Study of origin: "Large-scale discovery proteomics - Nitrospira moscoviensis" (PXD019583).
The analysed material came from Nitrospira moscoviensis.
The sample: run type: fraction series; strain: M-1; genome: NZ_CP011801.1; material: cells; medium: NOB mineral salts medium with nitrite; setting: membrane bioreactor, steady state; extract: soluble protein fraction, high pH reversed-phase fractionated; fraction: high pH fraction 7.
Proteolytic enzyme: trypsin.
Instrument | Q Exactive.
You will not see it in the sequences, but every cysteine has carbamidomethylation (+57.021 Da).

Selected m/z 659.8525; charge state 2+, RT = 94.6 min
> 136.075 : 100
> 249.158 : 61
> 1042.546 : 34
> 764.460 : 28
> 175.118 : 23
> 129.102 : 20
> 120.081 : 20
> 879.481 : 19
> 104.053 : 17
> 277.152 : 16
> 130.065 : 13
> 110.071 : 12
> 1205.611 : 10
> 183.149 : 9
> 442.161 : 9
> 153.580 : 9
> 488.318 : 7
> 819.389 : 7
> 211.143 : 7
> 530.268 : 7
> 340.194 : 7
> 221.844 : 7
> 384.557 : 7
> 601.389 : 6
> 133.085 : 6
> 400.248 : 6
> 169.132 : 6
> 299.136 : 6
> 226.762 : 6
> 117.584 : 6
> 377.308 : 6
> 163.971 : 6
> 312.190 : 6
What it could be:
* LYYDYLSLLR - 99%
Calculated monoisotopic mass: 1317.6969 Da
Intensity explained: 60%
Source protein: Metallo-beta-lactamase domain-containing protein (NITMOv2_4524, A0A0K2GIW5)
Protein positions: 297-306
Taxon: Nitrospira moscoviensis
Order not shown by the fragments: Y5-L6, S7-L9
Assignments:
136.075,Imm-Y
175.118,y_1
249.158,a_2
277.152,b_2
442.161,int YYD
488.318,y_4
764.460,y_6
879.481,y_7
1042.546,y_8
1205.611,y_9